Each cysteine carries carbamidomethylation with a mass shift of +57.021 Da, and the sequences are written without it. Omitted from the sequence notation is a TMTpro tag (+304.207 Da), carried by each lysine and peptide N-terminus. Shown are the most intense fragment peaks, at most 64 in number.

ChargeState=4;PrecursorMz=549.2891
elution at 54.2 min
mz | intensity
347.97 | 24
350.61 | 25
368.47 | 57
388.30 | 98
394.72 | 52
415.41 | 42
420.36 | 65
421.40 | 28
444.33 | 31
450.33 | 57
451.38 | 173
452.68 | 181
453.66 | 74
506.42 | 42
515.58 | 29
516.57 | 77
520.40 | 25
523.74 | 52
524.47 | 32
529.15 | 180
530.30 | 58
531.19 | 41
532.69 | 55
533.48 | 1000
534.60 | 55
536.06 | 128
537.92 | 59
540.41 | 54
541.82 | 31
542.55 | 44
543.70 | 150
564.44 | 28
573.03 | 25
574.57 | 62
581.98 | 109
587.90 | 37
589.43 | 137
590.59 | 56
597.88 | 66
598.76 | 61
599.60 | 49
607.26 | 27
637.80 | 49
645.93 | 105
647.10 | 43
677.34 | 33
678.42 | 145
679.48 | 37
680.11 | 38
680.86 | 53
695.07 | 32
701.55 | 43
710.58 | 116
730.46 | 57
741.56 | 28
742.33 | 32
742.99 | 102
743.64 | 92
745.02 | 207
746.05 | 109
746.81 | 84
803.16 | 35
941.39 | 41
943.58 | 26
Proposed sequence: FHWEQDQIAHM[+15.9949]K
ID confidence: 99%
PTMs: oxidation on M11
Chemical formula: C87[13C]14H150N22[15N]4O26S
Precursor mass error: -0.6 ppm
Backbone bonds with an ion: 4 of 11
Protein match: ATP-binding cassette sub-family F member 2 (ABCF2, Q9UG63)
Neutral mass: 2193.127 Da
Matched peaks: b3++ or y7+++ (388.30); y1 (451.38); y10+++ (536.06); y7++ or y11+++ (581.98); b2 (589.43); b2 isotope (590.59); y8++ (645.93); y9++ (710.58)

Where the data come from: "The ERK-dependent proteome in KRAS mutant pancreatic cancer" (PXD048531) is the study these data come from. The origin of the sample is Homo sapiens. The study maps ERK-dependent protein and phosphosite changes in KRAS mutant pancreatic cancer cell lines treated with the selective ERK1/2 inhibitor SCH772984 or DMSO for 1 and 24 h. Each cell line forms one TMTpro 16-plex set (quadruplicates per condition and time), fractionated by high-pH reversed phase and analysed for global proteome and Fe-NTA/TiO2-enriched phosphoproteome. Urea lysis, reduction/alkylation, LysC/trypsin digestion, TMTpro 16-plex labelling, high-pH RP fractionation (24 proteome fractions; Fe-NTA then TiO2 phosphoenrichment), nanoLC C18 120 min on Orbitrap Fusion Lumos, SPS-MS3 for proteome, HCD MS2 for phosphoproteome. Experimental condition: material: cultured cells; health: pancreatic ductal adenocarcinoma (KRAS mutant); extract: total peptides (global proteome); multiplexed conditions: SCH772984 1 uM vs vehicle (DMSO), 1 h and 24 h; fraction: 8. Digestion enzyme: trypsin. Fragmentation was carried out by CID, with Orbitrap Fusion Lumos as the instrument. Fragments were measured at unit resolution, so match them within 0.5 m/z.